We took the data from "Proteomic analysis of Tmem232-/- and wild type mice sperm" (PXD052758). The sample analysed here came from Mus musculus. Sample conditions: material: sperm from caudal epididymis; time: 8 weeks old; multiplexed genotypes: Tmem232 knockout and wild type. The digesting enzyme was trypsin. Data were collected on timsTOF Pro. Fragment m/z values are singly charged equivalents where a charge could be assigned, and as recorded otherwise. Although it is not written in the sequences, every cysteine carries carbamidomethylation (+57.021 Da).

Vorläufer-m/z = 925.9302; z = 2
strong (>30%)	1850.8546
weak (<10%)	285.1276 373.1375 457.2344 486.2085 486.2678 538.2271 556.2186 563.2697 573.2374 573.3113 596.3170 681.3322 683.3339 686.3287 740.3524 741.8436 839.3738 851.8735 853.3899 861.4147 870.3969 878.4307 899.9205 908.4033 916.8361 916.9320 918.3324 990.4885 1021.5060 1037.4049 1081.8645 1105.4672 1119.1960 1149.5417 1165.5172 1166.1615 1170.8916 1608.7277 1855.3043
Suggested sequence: IEENSLKEEESTEGEK 0.90
PTMs: none
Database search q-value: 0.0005
Residues the ladder does not order: I1-E2, S5-L6, K7-S11, T12-K16
Fragment annotation:
m/z 1850.8546: parent
m/z 563.2697: y5
m/z 1608.7277: y14
m/z 686.3287: b6
m/z 1165.5172: y10
m/z 916.9320: parent-H2O^2
m/z 683.3339: y12^2
m/z 556.2186: b5-NH3
m/z 740.3524: y13^2